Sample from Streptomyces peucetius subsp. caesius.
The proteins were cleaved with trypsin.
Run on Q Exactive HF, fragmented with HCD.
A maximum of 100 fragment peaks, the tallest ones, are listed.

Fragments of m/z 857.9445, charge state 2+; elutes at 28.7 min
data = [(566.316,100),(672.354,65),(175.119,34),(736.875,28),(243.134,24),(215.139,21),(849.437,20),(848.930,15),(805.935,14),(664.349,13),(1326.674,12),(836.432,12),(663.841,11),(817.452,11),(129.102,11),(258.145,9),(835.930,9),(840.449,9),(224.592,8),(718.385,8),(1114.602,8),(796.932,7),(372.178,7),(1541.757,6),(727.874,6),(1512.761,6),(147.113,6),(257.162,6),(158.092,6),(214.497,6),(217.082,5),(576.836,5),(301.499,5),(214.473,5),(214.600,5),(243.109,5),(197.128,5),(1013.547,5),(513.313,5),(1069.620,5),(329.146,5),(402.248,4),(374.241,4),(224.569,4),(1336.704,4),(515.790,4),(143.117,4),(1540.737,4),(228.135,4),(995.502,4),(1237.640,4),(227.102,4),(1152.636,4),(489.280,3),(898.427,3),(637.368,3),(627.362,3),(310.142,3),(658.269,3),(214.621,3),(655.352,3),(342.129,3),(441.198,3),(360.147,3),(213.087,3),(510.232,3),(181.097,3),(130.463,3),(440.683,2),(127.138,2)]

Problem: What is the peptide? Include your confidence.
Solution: {"LEEPDTGRVTQSGGLR": "very high, 99%"}

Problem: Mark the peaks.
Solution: 158.092 [y1-NH3+], 175.119 [y1+], 213.087 [int. PD], 215.139 [a2+], 217.082 [int. DT], 227.102 [int. EP], 228.135 [int. GGL], 243.134 [b2+], 342.129 [int. EPD], 372.178 [b3+], 402.248 [y4+], 441.198 [b8-NH3++], 489.280 [y5+], 515.790 [y10++], 566.316 [y11++], 663.841 [y13-NH3++], 664.349 [y13-NH3++ 13C], 672.354 [y13++], 718.385 [y7+], 727.874 [y14-H2O++], 736.875 [y14++], 817.452 [y8+], 848.930 [precursor-H2O++], 849.437 [precursor-H2O++ 13C], 898.427 [b8+], 1013.547 [y10-NH3+], 1114.602 [y11-NH3+], 1326.674 [y13-NH3+]

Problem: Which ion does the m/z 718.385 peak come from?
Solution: The ion y7+ gives the peak at m/z 718.385; it corresponds to the last 7 residues (TQSGGLR), charge 1+.